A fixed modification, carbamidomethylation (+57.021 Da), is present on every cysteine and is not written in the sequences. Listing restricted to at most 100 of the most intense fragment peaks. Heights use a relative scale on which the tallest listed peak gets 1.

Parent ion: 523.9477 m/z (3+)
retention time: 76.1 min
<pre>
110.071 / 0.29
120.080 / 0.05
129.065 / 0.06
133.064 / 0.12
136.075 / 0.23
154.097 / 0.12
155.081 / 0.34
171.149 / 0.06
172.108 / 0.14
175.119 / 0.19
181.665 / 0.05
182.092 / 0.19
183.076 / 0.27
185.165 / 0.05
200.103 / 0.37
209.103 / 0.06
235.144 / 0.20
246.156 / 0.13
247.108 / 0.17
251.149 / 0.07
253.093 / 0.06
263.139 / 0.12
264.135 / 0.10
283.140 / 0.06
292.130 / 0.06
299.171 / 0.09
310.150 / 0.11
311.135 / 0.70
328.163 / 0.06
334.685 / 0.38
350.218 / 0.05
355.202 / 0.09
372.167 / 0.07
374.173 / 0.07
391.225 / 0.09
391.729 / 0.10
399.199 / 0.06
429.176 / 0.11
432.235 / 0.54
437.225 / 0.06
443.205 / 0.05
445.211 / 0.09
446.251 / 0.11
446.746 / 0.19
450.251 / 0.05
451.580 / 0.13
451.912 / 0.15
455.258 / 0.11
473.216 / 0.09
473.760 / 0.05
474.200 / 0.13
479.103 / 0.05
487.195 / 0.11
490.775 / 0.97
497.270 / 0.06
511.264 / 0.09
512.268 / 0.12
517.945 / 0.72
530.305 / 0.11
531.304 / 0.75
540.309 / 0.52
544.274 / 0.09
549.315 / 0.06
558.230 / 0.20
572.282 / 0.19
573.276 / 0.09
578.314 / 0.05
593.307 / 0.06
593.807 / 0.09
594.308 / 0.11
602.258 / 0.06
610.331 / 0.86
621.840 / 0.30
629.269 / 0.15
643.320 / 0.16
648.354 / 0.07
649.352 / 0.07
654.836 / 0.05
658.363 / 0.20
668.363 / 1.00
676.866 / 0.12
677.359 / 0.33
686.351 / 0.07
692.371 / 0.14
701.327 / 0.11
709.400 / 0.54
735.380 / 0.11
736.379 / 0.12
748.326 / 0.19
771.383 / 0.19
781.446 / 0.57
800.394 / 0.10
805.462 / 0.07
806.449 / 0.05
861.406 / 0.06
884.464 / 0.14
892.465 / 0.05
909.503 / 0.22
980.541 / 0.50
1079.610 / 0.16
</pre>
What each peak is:
175.119,y1
246.156,y2
432.235,y3
531.304,y4
668.363,y5
334.685,y5++
781.446,y6
391.225,y6++
909.503,y7
455.258,y7++
980.541,y8
490.775,y8++
1079.610,y9
540.309,y9++
621.840,y10++
200.103,b2
328.163,b3
446.746,y7-NH3++
677.359,y11-NH3++
182.092,b2-H2O
183.076,b2-NH3
310.150,b3-H2O
311.135,b3-NH3
473.216,b4-H2O
474.200,b4-NH3
572.282,b5-H2O
643.320,b6-H2O
771.383,b7-H2O
884.464,b8-H2O
511.264,b9-H2O++
172.108,a2
517.945,parent-H2O+++
235.144,internal YV-CO
251.149,internal LH
263.139,internal YV
264.135,internal QY-CO
292.130,internal QY
299.171,internal VAQ
350.218,internal LHV
110.071,H immonium
136.075,Y immonium
Best hit: QAQYVAQLHVWAR 0.99
Modifications: none | Chemical formula: C72H108N22O18 | Calculated monoisotopic mass: 1568.8212 Da | Bond coverage: 11 of 12 | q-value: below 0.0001 | Measured neutral mass: 1568.821 Da | Stretches of unproven order: Q1-A2
Likely co-fragmented peptide: GRIPADVIDAYHAAT, 3+, precursor 523.94. Ions: y4 399.199, b6 610.331, b7 709.400, y7 748.326, y8 861.406

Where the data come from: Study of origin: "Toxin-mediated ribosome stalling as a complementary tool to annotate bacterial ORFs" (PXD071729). Sample: Mycobacterium tuberculosis H37Rv. Proteins were cut into peptides with trypsin. The instrument in this experiment was Orbitrap Eclipse.